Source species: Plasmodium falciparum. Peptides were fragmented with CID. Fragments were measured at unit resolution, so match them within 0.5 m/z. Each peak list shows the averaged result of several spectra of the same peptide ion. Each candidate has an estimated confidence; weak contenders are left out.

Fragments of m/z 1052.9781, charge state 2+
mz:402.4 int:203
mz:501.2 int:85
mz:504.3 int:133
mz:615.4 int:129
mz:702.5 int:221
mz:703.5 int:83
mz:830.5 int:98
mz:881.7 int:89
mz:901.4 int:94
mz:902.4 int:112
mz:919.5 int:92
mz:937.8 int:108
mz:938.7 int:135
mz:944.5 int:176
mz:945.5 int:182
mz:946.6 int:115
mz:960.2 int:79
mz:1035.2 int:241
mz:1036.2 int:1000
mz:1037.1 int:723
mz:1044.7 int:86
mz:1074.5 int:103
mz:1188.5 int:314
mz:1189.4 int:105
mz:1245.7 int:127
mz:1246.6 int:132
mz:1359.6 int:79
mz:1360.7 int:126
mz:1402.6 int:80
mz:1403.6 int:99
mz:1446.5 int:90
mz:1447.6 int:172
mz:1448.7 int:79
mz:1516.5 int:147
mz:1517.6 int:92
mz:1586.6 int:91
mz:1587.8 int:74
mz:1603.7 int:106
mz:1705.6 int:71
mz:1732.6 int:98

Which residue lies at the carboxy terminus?
R, arginine.

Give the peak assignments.
y3 (402.4), y4 (501.2), y5 (615.4), y6 (702.5), y6 iso1 (703.5), y7 (830.5), y8 (944.5), y11 (1245.7), y12 (1359.6), b13 (1403.6)

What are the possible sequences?
DDNNSLSNSVDNQSNVLNR
Probability: 0.99
Alternative assignments: nothing close

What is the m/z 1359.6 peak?
m/z 1359.6 is identified as y12, representing the last 12 residues (NSVDNQSNVLNR), charge 1+.

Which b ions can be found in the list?
b13.